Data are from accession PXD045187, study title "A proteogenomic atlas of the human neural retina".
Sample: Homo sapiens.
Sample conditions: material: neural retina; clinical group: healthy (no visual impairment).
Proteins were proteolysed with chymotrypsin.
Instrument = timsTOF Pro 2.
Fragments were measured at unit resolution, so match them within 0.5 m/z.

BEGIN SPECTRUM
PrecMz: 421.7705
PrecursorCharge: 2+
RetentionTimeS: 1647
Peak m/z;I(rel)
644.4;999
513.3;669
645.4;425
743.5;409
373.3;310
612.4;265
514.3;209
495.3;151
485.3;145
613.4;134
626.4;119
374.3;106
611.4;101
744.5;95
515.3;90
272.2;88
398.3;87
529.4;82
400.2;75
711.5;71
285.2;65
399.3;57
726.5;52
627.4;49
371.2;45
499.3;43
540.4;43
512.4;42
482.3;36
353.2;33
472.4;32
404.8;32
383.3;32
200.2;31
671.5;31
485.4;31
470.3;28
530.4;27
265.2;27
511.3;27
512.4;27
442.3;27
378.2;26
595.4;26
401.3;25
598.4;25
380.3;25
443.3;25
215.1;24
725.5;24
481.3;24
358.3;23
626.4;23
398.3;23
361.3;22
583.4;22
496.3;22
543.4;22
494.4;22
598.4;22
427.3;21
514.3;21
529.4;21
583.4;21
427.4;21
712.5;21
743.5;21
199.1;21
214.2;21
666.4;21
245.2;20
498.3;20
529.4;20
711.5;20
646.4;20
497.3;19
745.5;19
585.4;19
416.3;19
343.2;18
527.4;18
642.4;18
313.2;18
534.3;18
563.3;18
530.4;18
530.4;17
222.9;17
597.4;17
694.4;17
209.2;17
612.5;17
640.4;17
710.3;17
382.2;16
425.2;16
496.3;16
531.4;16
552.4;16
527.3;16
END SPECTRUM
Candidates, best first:
1. VVDGVKLL - confident, 99%
Modifications: none | Calculated monoisotopic mass: 841.5273 Da | Explained intensity: 43% | Backbone bonds with an ion: 7 of 7 | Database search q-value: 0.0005 | From protein: Creatine kinase B-type (CKB, P12277) | Position in protein: 353-360 | Organism: Homo sapiens
Ions assigned:
mz,ion
245.2,y2 +LL
373.3,y3 +K
472.4,y4 +V
529.4,y5 +G
644.4,y6 +D
743.5,y7 +V
199.1,b2 +VV
371.2,b4 +DG
470.3,b5 +V
598.4,b6 +K
711.5,b7 +L
512.4,y5-NH3
626.4,y6-H2O
725.5,y7-H2O
726.5,y7-NH3
353.2,b4-H2O
374.3,y3 M+1
645.4,y6 M+1